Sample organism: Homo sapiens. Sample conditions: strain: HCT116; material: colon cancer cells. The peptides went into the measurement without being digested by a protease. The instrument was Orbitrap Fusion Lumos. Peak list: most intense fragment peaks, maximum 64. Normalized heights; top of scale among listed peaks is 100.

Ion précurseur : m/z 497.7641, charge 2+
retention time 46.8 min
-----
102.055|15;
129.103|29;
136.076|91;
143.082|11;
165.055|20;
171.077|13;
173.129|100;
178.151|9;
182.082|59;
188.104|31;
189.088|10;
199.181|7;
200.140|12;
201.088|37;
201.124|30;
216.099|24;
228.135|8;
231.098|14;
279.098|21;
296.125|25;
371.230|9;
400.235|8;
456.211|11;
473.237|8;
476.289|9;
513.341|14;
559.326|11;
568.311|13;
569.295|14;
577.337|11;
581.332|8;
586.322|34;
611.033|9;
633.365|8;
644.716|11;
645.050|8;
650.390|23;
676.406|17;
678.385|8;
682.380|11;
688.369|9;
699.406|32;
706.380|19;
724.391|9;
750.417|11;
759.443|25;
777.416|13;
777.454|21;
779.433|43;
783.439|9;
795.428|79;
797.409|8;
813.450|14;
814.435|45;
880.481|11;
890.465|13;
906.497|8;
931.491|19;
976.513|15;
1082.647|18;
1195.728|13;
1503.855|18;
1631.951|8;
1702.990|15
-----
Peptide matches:
1. NTEKILNY (confidence 99%)
Formula: C44H71N11O15
Calculated mass: 993.5131 Da
Error: +0.5 ppm
Matched intensity: 41%
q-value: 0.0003
Protein: Small integral membrane protein 26 (SMIM26, A0A096LP01)
Species: Homo sapiens
Measured neutral mass: 993.514 Da
Peak identities: imm E (102.055), imm Y (136.076), y1 (182.082), a2 (188.104), LN-CO internal (200.140), b2 (216.099), LN internal (228.135), TE internal (231.098), y2-NH3 (279.098), y2 (296.125), EKI internal (371.230), b4-NH3 (456.211), b4 (473.237), b5-H2O (568.311), b5-NH3 (569.295), b5 (586.322), y5-NH3 (633.365), y5 (650.390), b6-NH3 (682.380), b6 (699.406), y6 (779.433), b7 (813.450), y7 (880.481)